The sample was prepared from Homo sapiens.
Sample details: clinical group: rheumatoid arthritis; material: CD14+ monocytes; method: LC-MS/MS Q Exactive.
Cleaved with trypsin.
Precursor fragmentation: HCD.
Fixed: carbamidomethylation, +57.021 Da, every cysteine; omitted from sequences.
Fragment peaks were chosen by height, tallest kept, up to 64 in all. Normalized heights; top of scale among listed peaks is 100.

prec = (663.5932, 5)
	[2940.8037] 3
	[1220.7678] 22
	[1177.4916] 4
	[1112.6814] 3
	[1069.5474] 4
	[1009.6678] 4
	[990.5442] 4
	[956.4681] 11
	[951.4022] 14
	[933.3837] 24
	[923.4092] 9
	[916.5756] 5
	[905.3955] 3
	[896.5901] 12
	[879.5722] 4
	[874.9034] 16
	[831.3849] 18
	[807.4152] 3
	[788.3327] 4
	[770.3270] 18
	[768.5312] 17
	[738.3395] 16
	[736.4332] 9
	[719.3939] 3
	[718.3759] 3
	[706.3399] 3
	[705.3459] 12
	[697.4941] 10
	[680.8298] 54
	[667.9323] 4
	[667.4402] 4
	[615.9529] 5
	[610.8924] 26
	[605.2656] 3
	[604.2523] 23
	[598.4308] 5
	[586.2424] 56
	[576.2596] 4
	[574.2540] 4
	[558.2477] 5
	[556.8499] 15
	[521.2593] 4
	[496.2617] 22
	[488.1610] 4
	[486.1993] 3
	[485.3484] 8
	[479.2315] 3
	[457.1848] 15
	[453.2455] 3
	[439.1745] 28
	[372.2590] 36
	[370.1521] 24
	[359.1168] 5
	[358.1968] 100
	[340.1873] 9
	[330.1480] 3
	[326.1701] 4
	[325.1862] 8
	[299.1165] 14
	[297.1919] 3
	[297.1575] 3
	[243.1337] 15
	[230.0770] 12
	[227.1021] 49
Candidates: {"NDEELNKLLGKVTIAQGGVLPNIQAVLLPKK with an M+1 precursor": "90%"}
Modifications: none; Theoretical neutral mass: 3311.9181 Da; Intensity explained: 24%; Neutral mass: 3312.930 Da (M+1 peak); Residues whose order the peaks leave open: N1-D2, L5-L8, G10-V19, P21-N22, P29-K31
Annotated peaks: y3 372.2590; y11²⁺ 610.8924; y11 1220.7678; y7 768.5312; y8 896.5901; b2 230.0770; b8 956.4681; y6 697.4941; LPN internal 325.1862; y4 485.3484; y5 598.4308; b3 359.1168; b19²⁺ 990.5442; b9 1069.5474; y12²⁺ 667.4402; y8-NH3 879.5722; y9 1009.6678; b4 488.1610; PNIQ internal 453.2455